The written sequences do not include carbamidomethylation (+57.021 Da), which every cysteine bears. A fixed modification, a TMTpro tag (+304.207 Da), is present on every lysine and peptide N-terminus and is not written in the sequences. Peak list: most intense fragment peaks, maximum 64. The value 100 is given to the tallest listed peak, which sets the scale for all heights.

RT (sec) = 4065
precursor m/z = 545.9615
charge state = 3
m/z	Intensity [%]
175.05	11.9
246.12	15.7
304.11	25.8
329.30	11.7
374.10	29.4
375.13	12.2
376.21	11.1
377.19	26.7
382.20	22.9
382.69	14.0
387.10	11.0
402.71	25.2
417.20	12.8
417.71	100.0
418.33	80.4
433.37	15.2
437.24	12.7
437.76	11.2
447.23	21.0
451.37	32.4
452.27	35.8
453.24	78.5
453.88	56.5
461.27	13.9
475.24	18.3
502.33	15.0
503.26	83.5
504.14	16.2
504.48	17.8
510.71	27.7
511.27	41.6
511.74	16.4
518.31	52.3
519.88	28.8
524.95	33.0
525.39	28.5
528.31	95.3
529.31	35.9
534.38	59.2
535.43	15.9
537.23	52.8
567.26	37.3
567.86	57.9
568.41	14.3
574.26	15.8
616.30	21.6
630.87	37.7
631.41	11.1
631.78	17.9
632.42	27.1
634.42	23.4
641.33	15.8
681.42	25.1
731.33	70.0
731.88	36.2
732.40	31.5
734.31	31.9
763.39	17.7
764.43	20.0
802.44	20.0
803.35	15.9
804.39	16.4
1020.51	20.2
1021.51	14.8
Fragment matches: 175.05 = y(1)+ +R, 246.12 = y(2)+ +A, 374.10 = y(3)+ +Q, 503.26 = y(4)+ +E, 616.30 = y(5)+ +I, 802.44 = y(7)+ +AD, 437.24 = y(8)++ +A, 634.42 = b(3)+ +VMV, 763.39 = b(4)+ +E, 453.24 = b(6)++ +AA, 1020.51 = b(7)+ +D, 511.27 = b(7)++, 567.26 = b(8)++ +I, 731.88 = b(11)++ +EQA, 504.14 = y(4)+ M+1, 1021.51 = b(7)+ M+1
Likeliest peptide: VMVEAADIEQAR, very likely
Modifications: only the fixed ones
Precursor error: +0.3 ppm
Intensity explained: 25%
Bond coverage: 9 of 11
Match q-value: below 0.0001
Protein's organism: Streptomyces formicae

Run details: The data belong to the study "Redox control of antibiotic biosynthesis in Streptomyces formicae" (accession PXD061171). Origin (species): Streptomyces formicae. The sample: material: whole-cell biomass; medium: SFM agar; time: 5 days growth. Enzymatic digestion was performed using trypsin. Precursors were fragmented using CID; instrument: Orbitrap Eclipse. Low-resolution MS/MS; allow 0.5 m/z on fragment masses.